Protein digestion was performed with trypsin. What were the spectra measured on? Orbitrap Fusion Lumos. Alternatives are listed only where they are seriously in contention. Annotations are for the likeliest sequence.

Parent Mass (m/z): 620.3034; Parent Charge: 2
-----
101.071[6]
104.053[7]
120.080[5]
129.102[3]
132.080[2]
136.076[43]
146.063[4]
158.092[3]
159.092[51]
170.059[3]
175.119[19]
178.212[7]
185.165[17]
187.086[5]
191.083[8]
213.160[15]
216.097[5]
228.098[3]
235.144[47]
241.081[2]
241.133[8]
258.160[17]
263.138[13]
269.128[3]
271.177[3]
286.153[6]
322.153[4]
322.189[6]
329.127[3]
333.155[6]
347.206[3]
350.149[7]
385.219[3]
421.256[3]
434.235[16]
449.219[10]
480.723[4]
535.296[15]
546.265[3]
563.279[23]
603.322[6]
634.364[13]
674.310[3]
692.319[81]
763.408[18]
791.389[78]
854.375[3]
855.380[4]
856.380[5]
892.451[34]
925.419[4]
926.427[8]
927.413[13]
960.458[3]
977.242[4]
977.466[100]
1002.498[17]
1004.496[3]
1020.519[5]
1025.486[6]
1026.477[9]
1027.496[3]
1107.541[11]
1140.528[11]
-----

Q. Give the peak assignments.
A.
175.12	y1
347.21	y3
434.24	y4
563.28	y5
692.32	y6
791.39	y7
977.47	y8
1140.53	y9
263.14	b2
449.22	b3
158.09	y1-17
674.31	y6-18
480.72	y8-17^2
235.14	a2
258.16	int(WV-28)
286.15	int(WV)
322.15	int(YW-28)
350.15	int(YW)
136.08	Y immonium
159.09	W immonium

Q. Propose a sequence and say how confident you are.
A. VYWVEESTAR
Assignment confidence: 0.99

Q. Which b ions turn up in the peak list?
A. b2 and b3.

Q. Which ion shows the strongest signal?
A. m/z 977.466 represents y8, namely the last 8 residues (WVEESTAR), charge 1+.

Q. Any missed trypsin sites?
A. It has none.

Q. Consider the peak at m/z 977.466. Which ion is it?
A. The identity of the m/z 977.466 peak is y8: the last 8 residues (WVEESTAR), charge 1+.